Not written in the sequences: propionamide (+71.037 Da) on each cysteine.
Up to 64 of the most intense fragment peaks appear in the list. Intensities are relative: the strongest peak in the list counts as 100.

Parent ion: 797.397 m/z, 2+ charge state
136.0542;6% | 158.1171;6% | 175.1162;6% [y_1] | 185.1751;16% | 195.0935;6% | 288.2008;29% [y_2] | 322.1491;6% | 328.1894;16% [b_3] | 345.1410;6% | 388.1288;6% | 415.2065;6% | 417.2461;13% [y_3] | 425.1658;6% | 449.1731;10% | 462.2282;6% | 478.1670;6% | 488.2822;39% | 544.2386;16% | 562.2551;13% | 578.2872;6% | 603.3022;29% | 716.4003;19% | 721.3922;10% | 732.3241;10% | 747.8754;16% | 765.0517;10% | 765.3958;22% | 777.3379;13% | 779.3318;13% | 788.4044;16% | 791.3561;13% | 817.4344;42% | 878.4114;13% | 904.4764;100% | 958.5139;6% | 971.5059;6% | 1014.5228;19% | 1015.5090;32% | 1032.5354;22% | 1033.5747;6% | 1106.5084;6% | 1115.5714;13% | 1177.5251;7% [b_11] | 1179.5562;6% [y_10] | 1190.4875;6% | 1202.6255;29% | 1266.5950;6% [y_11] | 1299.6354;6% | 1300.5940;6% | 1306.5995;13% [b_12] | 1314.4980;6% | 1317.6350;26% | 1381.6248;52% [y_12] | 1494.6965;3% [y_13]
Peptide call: VIDSMQSTLDSEIR
Confidence: 98%
Modified residues: none; Calculated mass: 1592.7716 Da; Matched intensity: 18%; Cleavages seen: 7 of 13; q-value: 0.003; Measured neutral mass: 1592.779 Da; Order not shown by the fragments: M5-S11

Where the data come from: Species sampled: Dicentrarchus labrax. Experimental condition: run type: pooled QC. Protein digestion was performed with trypsin. The mass spectrometer used for acquisition was TripleTOF 5600.